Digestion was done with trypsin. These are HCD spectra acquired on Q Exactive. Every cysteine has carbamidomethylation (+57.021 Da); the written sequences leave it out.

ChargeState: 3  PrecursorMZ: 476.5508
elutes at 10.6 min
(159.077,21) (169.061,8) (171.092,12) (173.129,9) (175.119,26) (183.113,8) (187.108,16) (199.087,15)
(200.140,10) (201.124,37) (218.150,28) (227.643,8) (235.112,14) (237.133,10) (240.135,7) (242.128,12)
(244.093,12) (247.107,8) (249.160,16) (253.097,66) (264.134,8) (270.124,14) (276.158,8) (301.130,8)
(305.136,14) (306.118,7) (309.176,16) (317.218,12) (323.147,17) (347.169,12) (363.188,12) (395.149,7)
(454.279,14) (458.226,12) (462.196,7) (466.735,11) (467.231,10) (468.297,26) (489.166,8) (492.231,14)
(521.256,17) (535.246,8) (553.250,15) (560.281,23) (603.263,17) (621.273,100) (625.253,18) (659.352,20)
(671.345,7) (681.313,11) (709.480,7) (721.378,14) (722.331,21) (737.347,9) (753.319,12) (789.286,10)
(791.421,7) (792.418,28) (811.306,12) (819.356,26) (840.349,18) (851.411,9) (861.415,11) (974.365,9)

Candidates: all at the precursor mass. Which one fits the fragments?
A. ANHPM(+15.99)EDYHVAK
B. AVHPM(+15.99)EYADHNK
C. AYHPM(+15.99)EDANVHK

Result: A, ANHPM(+15.99)EDYHVAK. Series b and y, matched ions: 10 for A, 1 for B and 1 for C.

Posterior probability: 0.99
Explained peaks:
169.061  b2-NH3
200.140  y2-H2O
201.124  y2-NH3
218.150  y2
227.643  y4(2+)
305.136  b3-H2O
306.118  b3-NH3
309.176  y5(2+)
317.218  y3
323.147  b3
454.279  y4
489.166  internal PM(+15.99)ED
521.256  y9-CH4SO(2+)
553.250  y9(2+)
789.286  internal PM(+15.99)EDYH
811.306  b7
861.415  y7
974.365  b8